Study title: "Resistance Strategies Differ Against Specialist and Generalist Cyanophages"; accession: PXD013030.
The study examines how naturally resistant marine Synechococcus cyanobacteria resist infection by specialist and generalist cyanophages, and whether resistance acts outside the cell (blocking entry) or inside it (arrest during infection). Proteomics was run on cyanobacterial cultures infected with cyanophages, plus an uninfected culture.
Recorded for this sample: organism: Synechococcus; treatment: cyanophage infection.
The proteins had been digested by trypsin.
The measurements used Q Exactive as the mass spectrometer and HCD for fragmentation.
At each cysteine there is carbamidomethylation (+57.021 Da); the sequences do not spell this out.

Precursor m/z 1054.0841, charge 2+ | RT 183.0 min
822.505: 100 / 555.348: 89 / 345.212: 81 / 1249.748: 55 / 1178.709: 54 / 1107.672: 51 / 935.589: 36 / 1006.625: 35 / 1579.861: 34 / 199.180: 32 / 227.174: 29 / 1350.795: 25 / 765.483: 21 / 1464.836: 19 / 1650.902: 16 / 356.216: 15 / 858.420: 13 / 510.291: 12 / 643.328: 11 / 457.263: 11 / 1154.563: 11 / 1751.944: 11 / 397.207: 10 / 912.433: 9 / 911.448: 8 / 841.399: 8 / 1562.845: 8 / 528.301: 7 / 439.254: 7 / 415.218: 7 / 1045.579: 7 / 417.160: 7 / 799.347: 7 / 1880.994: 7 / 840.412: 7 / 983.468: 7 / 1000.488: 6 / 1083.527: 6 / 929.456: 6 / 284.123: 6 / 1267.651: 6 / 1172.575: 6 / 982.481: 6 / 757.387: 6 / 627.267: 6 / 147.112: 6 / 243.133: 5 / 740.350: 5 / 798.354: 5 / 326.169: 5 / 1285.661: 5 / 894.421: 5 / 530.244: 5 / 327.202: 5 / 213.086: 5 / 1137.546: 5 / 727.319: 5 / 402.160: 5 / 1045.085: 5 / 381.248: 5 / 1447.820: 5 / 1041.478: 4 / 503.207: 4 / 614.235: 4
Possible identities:
  IIETADNTAATAIGPIPLPTK - confident, 99%
Modified residues: none
Calculated mass: 2106.1572 Da
Error: -1.7 ppm
Matched intensity: 91%
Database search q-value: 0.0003
Neutral mass: 2106.154 Da
Order not fixed by the main ion series: P15-I16, P17-L18, P19-T20
Peak annotations: 147.112 -> y1, 199.180 -> a2, 227.174 -> b2, 243.133 -> internal-IE, 327.202 -> y3-H2O, 345.212 -> y3, 356.216 -> b3, 381.248 -> internal-IGPI, 402.160 -> internal-TADN, 415.218 -> internal-IETA, 417.160 -> internal-ETAD, 439.254 -> b4-H2O, 457.263 -> b4, 510.291 -> b5-H2O, 528.301 -> b5, 555.348 -> y5, 643.328 -> b6, 740.350 -> b7-NH3, 765.483 -> y7, 822.505 -> y8, 840.412 -> b8-H2O, 858.420 -> b8, 911.448 -> b9-H2O, 912.433 -> b9-NH3, 929.456 -> b9, 935.589 -> y9, 982.481 -> b10-H2O, 983.468 -> b10-NH3, 1000.488 -> b10, 1006.625 -> y10, 1045.085 -> p-H2O^2+, 1045.579 -> p-H2O^2+ isotope, 1083.527 -> b11-H2O, 1107.672 -> y11, 1154.563 -> b12-H2O, 1172.575 -> b12, 1178.709 -> y12, 1249.748 -> y13, 1267.651 -> b13-H2O, 1285.661 -> b13, 1350.795 -> y14, 1447.820 -> y15-NH3, 1464.836 -> y15, 1562.845 -> y16-NH3, 1579.861 -> y16, 1650.902 -> y17, 1751.944 -> y18, 1880.994 -> y19